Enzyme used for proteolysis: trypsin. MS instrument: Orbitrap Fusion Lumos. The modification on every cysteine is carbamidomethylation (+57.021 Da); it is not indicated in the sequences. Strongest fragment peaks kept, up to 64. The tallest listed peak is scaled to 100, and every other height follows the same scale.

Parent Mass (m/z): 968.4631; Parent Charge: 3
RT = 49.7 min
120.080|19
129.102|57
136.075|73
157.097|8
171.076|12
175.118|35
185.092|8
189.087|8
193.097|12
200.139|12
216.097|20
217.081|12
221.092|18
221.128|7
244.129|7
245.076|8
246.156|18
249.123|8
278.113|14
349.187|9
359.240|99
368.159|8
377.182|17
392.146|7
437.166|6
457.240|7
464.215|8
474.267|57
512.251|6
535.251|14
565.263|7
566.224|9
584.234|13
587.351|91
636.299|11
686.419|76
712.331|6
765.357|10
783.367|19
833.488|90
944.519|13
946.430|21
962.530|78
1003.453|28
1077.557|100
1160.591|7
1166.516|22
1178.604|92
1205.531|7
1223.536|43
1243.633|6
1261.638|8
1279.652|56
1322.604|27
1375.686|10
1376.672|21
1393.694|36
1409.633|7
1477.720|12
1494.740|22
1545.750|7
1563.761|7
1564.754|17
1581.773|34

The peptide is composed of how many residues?
Number of residues: 26.

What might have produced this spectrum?
AKGYDTFYGYGVSTNTTDEFVIDLAR
Conf.: 99%
Not ruled out: nothing close

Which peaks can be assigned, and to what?
y1 175.12, y2 246.16, y3 359.24, y4 474.27, y5 587.35, y6 686.42, y7 833.49, y8 962.53, y9 1077.56, y10 1178.60, y11 1279.65, y12 1393.69, y13 1494.74, y14 1581.77, b2 200.14, b5 535.25, b6 636.30, b7 783.37, b8 946.43, b9 1003.45, b10 1166.52, b11 1223.54, b12 1322.60, b13 1409.63, y4-17 457.24, y8-18 944.52, y10-18 1160.59, y11-18 1261.64, y12-18 1375.69, y12-17 1376.67, y13-17 1477.72, y14-18 1563.76, y14-17 1564.75, b3-18^2 120.08, b7-18 765.36, b11-18 1205.53, internal GV-28 129.10, internal GV 157.10, internal ST-18 171.08, internal ST 189.09, internal GY-28 193.10, internal TN 216.10, internal DT 217.08, internal GY 221.09, internal TF-28 221.13, internal GVS 244.13, internal DE 245.08, internal TF 249.12, internal GYG 278.11, internal KGY 349.19, internal FYG 368.16, internal GYGV 377.18, internal DEF 392.15, internal GYDT 437.17, internal KGYD 464.22, immonium Y 136.08

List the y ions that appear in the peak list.
y1, y2, y3, y4, y5, y6, y7, y8, y9, y10, y11, y12, y13 and y14.